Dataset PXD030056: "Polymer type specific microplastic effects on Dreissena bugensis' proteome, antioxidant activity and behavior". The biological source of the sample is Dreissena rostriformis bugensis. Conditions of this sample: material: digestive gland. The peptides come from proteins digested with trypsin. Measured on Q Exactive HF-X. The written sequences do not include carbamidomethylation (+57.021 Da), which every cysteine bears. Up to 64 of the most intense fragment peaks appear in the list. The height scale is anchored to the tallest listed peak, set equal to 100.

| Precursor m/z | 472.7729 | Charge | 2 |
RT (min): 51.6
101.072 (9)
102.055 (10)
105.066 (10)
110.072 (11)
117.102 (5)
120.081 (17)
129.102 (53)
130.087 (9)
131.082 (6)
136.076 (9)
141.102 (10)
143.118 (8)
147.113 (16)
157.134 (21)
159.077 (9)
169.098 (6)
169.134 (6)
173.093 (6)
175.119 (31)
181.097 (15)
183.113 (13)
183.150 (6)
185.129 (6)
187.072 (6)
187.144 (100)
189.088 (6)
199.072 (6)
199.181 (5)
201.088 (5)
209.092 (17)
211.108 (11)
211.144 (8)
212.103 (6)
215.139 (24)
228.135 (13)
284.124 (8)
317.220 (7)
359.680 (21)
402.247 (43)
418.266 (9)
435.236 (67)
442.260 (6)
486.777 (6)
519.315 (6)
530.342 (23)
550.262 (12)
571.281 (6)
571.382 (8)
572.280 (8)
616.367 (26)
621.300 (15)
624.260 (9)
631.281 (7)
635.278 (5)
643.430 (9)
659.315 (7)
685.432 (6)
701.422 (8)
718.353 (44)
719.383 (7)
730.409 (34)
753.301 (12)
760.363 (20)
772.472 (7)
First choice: TINPTTGLK
Posterior probability: 99%
Could also be: none
Molecular formula: C41H73N11O14; Precursor error: -2.7 ppm; Share of listed intensity explained: 30%; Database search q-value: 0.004; Precursor neutral mass: 943.531 Da; Order not fixed by the main ion series: T1-I2, G7-L8
Ions assigned:
y1-H2O 129.102
y1-NH3 130.087
y1 147.113
a2 187.144
b2 215.139
y3 317.220
y4 418.266
y5 519.315
y6 616.367
y7 730.409